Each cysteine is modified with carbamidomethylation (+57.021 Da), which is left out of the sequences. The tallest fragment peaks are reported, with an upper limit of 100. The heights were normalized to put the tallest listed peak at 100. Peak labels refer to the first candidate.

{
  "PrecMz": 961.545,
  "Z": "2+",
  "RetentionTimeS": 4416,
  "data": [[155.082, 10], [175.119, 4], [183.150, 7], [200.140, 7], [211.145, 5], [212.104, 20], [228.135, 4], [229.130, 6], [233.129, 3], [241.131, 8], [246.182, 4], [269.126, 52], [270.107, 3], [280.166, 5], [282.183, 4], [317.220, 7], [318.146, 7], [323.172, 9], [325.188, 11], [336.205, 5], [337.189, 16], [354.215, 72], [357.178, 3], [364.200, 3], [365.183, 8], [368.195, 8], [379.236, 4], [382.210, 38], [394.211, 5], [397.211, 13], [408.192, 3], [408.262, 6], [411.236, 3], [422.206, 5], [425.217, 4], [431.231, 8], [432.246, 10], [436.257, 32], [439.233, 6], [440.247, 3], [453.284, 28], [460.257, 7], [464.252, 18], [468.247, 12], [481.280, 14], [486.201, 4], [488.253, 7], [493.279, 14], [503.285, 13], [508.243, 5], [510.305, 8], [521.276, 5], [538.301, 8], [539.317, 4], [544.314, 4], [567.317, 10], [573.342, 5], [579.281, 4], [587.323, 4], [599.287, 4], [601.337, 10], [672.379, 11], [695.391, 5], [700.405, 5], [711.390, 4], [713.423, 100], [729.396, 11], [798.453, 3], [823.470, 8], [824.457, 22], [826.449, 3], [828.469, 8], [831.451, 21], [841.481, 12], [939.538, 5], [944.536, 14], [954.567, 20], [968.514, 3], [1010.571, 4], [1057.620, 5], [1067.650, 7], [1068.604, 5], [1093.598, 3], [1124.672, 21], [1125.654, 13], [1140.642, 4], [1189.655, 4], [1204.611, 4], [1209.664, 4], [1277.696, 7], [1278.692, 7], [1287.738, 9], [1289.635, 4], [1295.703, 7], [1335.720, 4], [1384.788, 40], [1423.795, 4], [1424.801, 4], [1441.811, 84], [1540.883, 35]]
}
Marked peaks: 246.182: y2 +VK, 317.220: y3 +A, 432.246: y4 +D, 503.285: y5 +A, 713.423: y7 +PI, 841.481: y8 +Q, 954.567: y9 +L, 1067.650: y10 +L, 1124.672: y11 +G, 1287.738: y12 +Y, 1384.788: y13 +P, 1441.811: y14 +G, 1540.883: y15 +V, 155.082: b2 +GP, 269.126: b3 +N, 382.210: b4 +I, 481.280: b5 +V, 538.301: b6 +G, 1209.664: b12, 823.470: y8-18, 824.457: y8-17, 1423.795: y14-18, 364.200: b4-18, 365.183: b4-17, 464.252: b5-17, 521.276: b6-17, 241.131: a3, 354.215: a4, 453.284: a5, 510.305: a6, 183.150: PI-28 internal, 200.140: NI-28 internal, 211.145: PI internal, 212.104: PN internal, 228.135: NI internal, 282.183: PIA internal, 318.146: GPY internal, 325.188: PNI internal, 357.178: ADAV internal, 397.211: PIAD internal, 431.231: PYGL internal, 468.247: PIADA internal, 544.314: PYGLL internal, 567.317: PIADAV internal, 672.379: PYGLLQ internal, 1424.801: y14-18+i
Plausible peptides:
- GPNIVGPYGLLQPIADAVK - 99%
Modifications: none
Backbone bonds with an ion: 15 of 18
Source protein: NADH-ubiquinone oxidoreductase chain 1 (NADH1, Q08HL4)
Location: 36-54

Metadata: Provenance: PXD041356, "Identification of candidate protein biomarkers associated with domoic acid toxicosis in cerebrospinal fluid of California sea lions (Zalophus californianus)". Derived from Zalophus californianus. Recorded for this sample: material: cerebrospinal fluid; setting: stranded animals in rehabilitation, collected post-mortem. Digestion protease: trypsin. Acquisition instrument: Orbitrap Fusion Lumos.